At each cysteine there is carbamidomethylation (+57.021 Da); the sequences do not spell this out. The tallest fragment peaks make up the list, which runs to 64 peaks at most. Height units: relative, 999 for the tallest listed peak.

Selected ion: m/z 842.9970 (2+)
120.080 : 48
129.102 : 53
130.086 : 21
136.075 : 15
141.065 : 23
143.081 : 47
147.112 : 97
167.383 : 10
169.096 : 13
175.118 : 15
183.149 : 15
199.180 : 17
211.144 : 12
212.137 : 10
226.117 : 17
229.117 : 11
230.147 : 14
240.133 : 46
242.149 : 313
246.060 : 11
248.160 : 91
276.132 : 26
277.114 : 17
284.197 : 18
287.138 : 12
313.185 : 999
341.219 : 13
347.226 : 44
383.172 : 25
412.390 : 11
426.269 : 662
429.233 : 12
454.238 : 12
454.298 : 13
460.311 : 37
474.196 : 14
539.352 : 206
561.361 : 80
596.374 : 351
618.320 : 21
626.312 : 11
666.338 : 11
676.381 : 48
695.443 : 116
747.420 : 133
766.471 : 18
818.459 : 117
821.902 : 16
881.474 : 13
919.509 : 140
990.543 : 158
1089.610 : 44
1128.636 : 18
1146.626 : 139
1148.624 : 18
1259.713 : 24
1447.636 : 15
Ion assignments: y1 +K at 147.112; y2 +T at 248.160; y3 +V at 347.226; y4 +L at 460.311; y5 +T at 561.361; y6 +D at 676.381; y7 +A at 747.420; y8 +A at 818.459; y9 +T at 919.509; y10 +A at 990.543; y11 +V at 1089.610; y12 +G at 1146.626; y13 +I at 1259.713; b1 +(+43.01)-V at 143.081; b2 +V at 242.149; b3 +A at 313.185; b4 +L at 426.269; b5 +I at 539.352; b6 +G at 596.374; b7 +V at 695.443; b8 +A at 766.471; y1-H2O at 129.102; y1-NH3 at 130.086; y2-H2O at 230.147; internal VAL at 284.197; internal IGVA at 341.219; internal DTLV at 429.233
Ranking:
- (+43.01)-VVALIGVATAADTLVTK | 0.99
Modifications: carbamylation on the N-terminus | Monoisotopic mass: 1683.9771 Da | Mass error: +1.4 ppm | Explained intensity: 89% | Cleavages seen: 16 of 16 | Source protein: Palmitoyl-protein thioesterase ABHD10, mitochondrial (ABHD10, Q9NUJ1) | Location: 169-185 | Stretches of unproven order: none

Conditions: The sample comes from Homo sapiens. Conditions of this sample: material: glioblastoma cell line cells. Precursors were fragmented using HCD.